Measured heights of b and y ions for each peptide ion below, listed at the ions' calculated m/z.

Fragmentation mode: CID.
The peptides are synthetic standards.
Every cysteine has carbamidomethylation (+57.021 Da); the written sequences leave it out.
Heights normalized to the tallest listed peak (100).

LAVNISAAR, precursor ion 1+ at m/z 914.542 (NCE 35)
284.197	8	b3
317.193	22	y3
398.240	95	b4
404.225	22	y4
511.324	100	b5
517.309	57	y5
598.356	20	b6
631.352	30	y6
669.393	47	b7
730.421	26	y7
740.430	50	b8
801.458	14	y8

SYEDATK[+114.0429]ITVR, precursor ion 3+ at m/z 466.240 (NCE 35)
175.119	3	y1
244.663	2	y4^2
251.103	17	b2
274.187	6	y2
365.732	15	y5^2
375.235	29	y3
380.145	3	b3
416.256	8	y6^2
451.775	15	y7^2
455.201	10	b7^2
488.319	28	y4
495.172	3	b4
509.288	7	y8^2
511.743	5	b8^2
562.267	3	b9^2
566.209	8	b5
573.809	100	y9^2
611.801	18	b10^2
655.341	4	y10^2
667.257	6	b6
730.457	1	y5
909.395	4	b7

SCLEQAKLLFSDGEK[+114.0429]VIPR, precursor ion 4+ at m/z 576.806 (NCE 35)
248.070	6	b2
272.172	10	y2
361.154	2	b3
363.735	5	y5^2
385.256	7	y3
428.256	1	y6^2
456.767	8	y7^2
484.324	8	y4
490.197	1	b4
514.280	2	y8^2
522.281	2	b9^2
539.310	2	y13^3
557.796	9	y9^2
562.989	3	y14^3
605.676	2	y15^3
607.633	2	b15^3
631.330	8	y10^2
648.690	21	y16^3
678.351	1	b17^3
686.385	100	y17^3
689.292	2	b6
696.845	2	b12^2
726.462	2	y5
739.728	3	y18^3
744.414	2	y12^2
789.877	1	b14^2
817.387	1	b7
843.981	1	y14^2
910.946	1	b15^2
930.471	2	b8
960.480	1	b16^2
1043.555	1	b9